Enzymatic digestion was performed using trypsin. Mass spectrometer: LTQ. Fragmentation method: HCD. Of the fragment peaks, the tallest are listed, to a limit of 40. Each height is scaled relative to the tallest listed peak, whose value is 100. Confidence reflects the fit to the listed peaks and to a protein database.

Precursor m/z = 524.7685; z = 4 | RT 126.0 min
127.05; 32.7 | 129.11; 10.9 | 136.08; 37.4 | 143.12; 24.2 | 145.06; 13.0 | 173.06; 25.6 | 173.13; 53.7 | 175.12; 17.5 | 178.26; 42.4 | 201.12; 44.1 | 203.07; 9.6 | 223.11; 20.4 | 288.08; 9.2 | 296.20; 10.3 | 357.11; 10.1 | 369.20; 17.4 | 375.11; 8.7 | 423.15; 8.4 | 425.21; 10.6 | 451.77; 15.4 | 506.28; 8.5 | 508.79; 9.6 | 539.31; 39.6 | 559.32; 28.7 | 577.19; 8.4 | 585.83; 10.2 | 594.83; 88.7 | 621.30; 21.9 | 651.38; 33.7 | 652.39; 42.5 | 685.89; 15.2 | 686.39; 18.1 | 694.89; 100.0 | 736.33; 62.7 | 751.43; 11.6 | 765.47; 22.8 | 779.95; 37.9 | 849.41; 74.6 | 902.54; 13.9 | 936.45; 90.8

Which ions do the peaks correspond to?
175.12	y1 +R
369.20	y3 +GH
539.31	y5 +GL
652.39	y6 +I
765.47	y7 +L
902.54	y8 +H
451.77	y8²⁺
508.79	y9²⁺ +N
559.32	y10²⁺ +T
594.83	y11²⁺ +A
651.38	y12²⁺ +L
694.89	y13²⁺ +S
751.43	y14²⁺ +I
779.95	y15²⁺ +G
173.06	b2 +GD
288.08	b3 +D
375.11	b4 +S
585.83	y11-H2O²⁺
685.89	y13-H2O²⁺
686.39	y13-NH3²⁺
357.11	b4-H2O
577.19	b6-H2O
145.06	a2
203.07	internal DS
423.15	internal DSYG
136.08	imm. Y

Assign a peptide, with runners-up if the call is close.
#1 GDDSYGISLATNHLIGLGHR (0.99)
Another precursor seems to contribute: ISIDDMLSR (2+, m/z 525.27): b2 201.12, y4 506.28, y5 621.30, y6 736.33, y7 849.41, y8 936.45